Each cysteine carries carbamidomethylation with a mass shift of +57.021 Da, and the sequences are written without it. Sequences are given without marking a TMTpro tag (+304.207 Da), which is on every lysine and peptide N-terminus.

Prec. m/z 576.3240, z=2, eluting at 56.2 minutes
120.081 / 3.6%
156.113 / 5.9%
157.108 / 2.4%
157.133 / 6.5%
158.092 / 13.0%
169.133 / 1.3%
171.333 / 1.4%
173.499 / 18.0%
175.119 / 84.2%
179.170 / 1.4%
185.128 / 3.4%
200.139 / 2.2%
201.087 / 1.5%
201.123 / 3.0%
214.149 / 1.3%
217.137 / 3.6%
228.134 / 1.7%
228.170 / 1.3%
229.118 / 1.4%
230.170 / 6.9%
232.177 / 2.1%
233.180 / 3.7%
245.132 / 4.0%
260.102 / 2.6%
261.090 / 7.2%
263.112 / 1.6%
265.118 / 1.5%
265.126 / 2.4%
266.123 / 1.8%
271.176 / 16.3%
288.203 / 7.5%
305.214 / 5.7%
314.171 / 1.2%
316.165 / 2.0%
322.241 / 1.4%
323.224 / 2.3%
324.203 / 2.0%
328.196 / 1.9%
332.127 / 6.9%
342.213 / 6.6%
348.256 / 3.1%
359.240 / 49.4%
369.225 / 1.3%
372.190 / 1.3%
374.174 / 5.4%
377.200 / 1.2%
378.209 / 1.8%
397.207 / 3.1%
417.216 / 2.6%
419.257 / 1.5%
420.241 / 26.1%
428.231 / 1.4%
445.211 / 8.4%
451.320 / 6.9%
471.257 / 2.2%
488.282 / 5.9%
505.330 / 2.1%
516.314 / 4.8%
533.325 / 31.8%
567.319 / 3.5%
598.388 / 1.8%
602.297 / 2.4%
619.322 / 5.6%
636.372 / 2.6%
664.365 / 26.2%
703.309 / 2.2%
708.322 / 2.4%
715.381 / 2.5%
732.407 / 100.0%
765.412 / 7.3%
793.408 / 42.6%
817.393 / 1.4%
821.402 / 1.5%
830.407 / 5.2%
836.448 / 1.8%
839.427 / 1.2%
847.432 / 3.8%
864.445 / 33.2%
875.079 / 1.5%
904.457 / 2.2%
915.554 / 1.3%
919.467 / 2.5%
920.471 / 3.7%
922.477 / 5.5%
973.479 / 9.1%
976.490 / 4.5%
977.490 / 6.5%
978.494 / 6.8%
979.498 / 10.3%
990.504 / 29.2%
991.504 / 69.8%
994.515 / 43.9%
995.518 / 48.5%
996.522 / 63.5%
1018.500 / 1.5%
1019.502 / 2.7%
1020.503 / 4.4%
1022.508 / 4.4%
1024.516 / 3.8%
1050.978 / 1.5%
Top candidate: DLMEAIR (prob. 0.99)
PTMs: only the fixed ones
Precursor error: -0.6 ppm
Share of listed intensity explained: 54%
Bonds covered: 6 of 6
Residues whose order the peaks leave open: none
What each peak is:
m/z 732.41: y6
m/z 175.12: y1
m/z 359.24: y3
m/z 793.41: b4
m/z 864.45: b5
m/z 533.33: b2
m/z 664.37: b3
m/z 420.24: b1
m/z 271.18: y2-NH3
m/z 158.09: y1-NH3
m/z 445.21: LMEA internal
m/z 288.20: y2
m/z 765.41: a4
m/z 261.09: ME internal
m/z 332.13: MEA internal
m/z 342.21: y3-NH3
m/z 157.13: AI-CO internal
m/z 488.28: y4
m/z 305.21: cleaved tag
m/z 619.32: y5
m/z 374.17: LME internal
m/z 245.13: LM internal
m/z 217.14: LM-CO internal
m/z 567.32: parent-H2O++
m/z 185.13: AI internal
m/z 636.37: a3
m/z 715.38: y6-NH3
m/z 157.11: y1-H2O
m/z 602.30: y5-NH3
m/z 471.26: y4-NH3
m/z 505.33: a2
m/z 836.45: a5
m/z 201.09: EA internal
m/z 314.17: EAI internal

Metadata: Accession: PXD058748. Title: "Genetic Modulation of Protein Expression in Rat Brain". The biological material was derived from Rattus norvegicus. Conditions of this sample: material: whole brain. Digestion: trypsin. Recorded with HCD fragmentation (instrument: Orbitrap Fusion).